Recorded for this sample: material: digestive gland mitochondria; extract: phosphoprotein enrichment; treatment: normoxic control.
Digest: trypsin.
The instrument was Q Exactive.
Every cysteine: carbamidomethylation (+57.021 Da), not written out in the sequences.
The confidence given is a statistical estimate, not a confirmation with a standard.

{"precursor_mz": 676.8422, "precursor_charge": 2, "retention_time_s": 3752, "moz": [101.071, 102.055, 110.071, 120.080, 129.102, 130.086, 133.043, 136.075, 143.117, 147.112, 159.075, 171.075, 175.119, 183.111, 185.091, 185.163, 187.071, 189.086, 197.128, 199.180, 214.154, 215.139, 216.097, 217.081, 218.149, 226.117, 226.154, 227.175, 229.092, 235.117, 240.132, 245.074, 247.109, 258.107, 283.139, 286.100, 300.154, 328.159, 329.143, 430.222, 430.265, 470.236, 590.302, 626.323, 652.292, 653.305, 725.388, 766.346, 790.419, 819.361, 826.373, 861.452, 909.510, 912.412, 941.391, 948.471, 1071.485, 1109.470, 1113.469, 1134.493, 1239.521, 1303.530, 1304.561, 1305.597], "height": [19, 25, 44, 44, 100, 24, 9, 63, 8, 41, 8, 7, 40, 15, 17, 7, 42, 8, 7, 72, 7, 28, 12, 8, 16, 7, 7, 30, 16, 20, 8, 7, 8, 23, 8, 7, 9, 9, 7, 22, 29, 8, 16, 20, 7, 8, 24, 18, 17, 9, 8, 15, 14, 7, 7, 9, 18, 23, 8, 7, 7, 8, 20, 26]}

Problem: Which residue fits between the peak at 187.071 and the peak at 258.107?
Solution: It works out to 71.036, which fits alanine (A) (residue mass 71.037).

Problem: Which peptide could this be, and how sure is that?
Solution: GEAGEAIVGVAHDK (99%)

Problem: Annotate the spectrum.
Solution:
y1	147.112
y4	470.236
y6	626.323
y7	725.388
y9	909.510
b2	187.071
b3	258.107
y1-H2O	129.102
y1-NH3	130.086
a2	159.075
int. AGEA	329.143
immonium E	102.055
immonium H	110.071

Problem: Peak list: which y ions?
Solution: y1, y4, y6, y7 and y9.